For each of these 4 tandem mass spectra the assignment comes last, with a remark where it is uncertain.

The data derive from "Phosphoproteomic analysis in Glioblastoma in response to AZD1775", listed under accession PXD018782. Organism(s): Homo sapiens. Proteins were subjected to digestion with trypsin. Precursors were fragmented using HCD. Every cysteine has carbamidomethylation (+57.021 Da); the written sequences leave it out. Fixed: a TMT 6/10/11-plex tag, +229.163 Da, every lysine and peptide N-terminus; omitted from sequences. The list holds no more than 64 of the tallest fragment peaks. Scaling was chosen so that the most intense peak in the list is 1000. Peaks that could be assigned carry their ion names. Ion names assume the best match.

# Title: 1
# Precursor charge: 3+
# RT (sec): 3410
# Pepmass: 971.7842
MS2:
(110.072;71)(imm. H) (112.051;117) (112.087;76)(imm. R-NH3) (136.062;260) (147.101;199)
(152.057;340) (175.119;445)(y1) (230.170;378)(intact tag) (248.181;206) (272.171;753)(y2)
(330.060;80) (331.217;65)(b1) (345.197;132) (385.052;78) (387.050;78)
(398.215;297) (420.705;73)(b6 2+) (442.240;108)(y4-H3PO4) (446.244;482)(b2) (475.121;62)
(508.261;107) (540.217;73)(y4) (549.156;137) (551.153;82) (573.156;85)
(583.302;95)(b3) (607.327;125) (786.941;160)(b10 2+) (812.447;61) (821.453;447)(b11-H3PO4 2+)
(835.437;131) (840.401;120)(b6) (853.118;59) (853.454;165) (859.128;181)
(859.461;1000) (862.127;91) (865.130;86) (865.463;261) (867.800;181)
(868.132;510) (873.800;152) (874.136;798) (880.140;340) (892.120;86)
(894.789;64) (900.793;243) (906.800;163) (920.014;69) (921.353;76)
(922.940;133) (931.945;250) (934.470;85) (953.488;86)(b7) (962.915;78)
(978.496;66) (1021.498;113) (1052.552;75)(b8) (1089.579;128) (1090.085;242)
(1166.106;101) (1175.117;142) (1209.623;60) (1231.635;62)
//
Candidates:
* TDHGAEIVYKS[Phospho]PVVS[Phospho]GDTS[Phospho]PR | 95%
Modifications: phosphorylation on S11, phosphorylation on S15 and phosphorylation on S19 | Precursor mass error: +4.9 ppm | Species: Homo sapiens | Residues the ladder does not order: G4-E6, Y9-K10, S11-D17, T18-S19

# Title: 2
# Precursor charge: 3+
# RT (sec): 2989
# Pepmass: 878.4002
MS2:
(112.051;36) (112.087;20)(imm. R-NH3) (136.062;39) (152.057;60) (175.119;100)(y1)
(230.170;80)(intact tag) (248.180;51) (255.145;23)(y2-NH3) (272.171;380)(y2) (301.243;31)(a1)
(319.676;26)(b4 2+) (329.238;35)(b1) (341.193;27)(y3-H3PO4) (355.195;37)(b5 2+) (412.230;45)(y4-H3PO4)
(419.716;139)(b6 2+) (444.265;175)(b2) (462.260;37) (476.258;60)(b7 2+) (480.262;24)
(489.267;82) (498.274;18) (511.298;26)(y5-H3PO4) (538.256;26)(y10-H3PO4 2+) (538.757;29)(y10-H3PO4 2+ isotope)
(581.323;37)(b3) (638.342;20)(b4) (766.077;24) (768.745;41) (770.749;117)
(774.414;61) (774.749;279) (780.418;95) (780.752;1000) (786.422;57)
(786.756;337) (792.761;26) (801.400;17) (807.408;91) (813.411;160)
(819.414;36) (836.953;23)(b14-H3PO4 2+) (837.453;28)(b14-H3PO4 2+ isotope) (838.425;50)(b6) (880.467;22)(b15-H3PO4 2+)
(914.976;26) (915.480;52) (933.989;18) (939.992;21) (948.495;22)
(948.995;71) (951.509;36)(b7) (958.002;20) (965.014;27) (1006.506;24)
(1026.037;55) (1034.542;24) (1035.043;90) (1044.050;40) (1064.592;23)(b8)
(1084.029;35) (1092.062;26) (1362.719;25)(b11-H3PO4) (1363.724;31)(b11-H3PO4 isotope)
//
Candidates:
* VDHGAEIITQS[Phospho]PGRSS[Phospho]VAS[Phospho]PR | 65%
* VDHGAEIITQS[Phospho]PGRS[Phospho]SVAS[Phospho]PR | 20%
* VDHGAEIIT[Phospho]QSPGRSS[Phospho]VAS[Phospho]PR | 5%
Localization is not certain.
Species: Homo sapiens

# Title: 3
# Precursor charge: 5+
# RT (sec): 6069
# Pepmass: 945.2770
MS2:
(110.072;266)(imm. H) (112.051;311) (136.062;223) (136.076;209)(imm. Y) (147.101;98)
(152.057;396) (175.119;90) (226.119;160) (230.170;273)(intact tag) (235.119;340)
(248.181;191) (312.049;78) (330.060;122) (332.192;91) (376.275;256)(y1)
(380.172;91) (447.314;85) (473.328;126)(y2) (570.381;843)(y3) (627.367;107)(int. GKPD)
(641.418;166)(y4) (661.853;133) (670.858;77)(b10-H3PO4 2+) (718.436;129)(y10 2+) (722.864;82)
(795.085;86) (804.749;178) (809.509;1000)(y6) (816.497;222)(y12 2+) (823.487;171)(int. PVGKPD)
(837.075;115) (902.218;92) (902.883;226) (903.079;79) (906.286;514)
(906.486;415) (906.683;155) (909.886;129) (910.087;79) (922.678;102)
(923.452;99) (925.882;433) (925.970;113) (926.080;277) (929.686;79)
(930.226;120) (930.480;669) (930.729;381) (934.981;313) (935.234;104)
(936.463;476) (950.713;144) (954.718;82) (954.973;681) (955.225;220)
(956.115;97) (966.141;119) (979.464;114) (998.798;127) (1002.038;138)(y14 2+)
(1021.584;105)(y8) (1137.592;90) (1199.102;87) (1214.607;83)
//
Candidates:
* LS[Phospho]RGSIDREDGS[Phospho]LQGPIGNQHIY[Phospho]QPVGKPDPAAPPK | 50%
* LSRGS[Phospho]IDREDGS[Phospho]LQGPIGNQHIY[Phospho]QPVGKPDPAAPPK | 25%
Localization is not certain.

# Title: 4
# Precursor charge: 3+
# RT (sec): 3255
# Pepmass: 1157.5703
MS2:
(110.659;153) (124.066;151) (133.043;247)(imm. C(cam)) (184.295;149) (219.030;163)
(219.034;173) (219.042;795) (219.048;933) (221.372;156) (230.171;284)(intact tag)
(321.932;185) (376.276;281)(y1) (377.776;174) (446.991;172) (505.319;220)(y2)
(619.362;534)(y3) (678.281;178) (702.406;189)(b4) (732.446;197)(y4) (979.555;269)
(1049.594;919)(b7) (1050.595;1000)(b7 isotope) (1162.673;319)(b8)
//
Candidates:
* LVMEYLAICDECYITEMEMLLNEK at M+2 | 90%
Modifications: only the fixed ones | Species: Homo sapiens | Residues the ladder does not order: L1-E4, Y5-A7, C9-L20